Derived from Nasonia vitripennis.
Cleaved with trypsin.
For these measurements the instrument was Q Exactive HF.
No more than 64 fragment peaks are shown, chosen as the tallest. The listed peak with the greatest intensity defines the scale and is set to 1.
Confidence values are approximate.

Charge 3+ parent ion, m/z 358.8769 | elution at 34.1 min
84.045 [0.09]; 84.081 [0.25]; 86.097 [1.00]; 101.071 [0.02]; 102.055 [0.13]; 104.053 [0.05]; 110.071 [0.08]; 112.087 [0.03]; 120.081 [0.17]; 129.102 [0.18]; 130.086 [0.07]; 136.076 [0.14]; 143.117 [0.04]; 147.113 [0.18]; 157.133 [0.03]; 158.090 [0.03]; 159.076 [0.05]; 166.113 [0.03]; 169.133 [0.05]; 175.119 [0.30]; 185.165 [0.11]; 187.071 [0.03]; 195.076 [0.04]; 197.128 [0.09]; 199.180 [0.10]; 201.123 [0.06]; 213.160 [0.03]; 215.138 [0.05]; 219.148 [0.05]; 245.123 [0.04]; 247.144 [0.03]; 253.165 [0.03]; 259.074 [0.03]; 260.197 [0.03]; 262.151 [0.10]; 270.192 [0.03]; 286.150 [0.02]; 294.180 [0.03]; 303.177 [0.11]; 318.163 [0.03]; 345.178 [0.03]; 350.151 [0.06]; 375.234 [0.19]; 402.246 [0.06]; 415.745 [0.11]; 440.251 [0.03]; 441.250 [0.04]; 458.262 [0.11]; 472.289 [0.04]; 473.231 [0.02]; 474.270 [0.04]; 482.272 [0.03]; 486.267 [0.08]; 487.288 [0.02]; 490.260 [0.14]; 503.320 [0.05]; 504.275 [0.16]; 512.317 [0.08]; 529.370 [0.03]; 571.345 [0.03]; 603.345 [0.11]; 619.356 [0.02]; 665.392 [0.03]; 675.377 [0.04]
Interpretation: KSEILELSR
Confidence in the match: 99%
Modified residues: none
Elemental formula: C46H83N13O16
Monoisotopic mass: 1073.6081 Da
Intensity explained: 47%
Backbone bonds with an ion: 6 of 8
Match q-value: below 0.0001
Order not fixed by the main ion series: K1-E3
Fragment annotation:
86.097	Imm-L/I
175.119	y1
84.081	Imm-K-NH3
375.234	y3
504.275	y4
102.055	Imm-E
458.262	b4
262.151	y2
84.045	Imm-E-H2O
486.267	y4-H2O
245.123	y2-NH3
112.087	Imm-R-NH3
571.345	b5
345.178	b3
440.251	b4-H2O
158.090	y1-NH3